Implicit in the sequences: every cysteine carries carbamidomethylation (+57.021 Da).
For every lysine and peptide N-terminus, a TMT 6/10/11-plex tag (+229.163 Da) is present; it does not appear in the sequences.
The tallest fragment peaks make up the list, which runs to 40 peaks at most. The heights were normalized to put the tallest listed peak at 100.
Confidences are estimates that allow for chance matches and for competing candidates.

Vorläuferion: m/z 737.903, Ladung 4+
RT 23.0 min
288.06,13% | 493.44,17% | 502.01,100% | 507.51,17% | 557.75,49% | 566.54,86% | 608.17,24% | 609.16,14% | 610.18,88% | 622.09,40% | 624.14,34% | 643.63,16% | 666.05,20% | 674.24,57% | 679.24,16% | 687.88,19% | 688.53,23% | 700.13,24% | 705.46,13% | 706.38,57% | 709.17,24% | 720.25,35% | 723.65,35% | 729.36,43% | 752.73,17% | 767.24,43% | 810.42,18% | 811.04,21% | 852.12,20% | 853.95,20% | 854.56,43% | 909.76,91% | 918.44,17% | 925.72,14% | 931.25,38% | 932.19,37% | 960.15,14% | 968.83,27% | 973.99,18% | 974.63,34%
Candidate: RNPETSVTQSSSAQDEPATKK (99%)
Modifications: only the fixed ones; Elemental formula: C115[13C]12H213N32[15N]3O44; Calculated monoisotopic mass: 2947.5819 Da; Matched intensity: 54%; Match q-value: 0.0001; Source protein: Pre-mRNA-splicing factor CWC22 homolog (CWC22, Q9HCG8); Residues: 97-117
Peak annotations: 502.01 = y5++, 507.51 = b7++, 557.75 = b8++, 566.54 = y6++, 622.09 = b9++, 624.14 = y7++, 679.24 = y15+++, 687.88 = y8++, 700.13 = b11-H2O++, 709.17 = b11++, 723.65 = y9++, 752.73 = b12++, 767.24 = y10++, 810.42 = y11++ or b5-NH3, 852.12 = b14++, 853.95 = y12++, 909.76 = b15++, 918.44 = y13++, 968.83 = y14++, 973.99 = b16++

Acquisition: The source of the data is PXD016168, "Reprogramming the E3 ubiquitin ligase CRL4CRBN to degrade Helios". The biological source of the sample is Homo sapiens. Sample details: run type: fraction series; strain: Jurkat; material: cells; health: T-cell acute lymphoblastic leukemia cell line; time: 4 hours; tmt channels: vehicle (DMSO) x3, ALV1 1 µM, ALV2 1 µM; fraction: 11. The digesting enzyme was trypsin. Run on Orbitrap Fusion Lumos, fragmented with CID. Fragment tolerance: 0.5 m/z.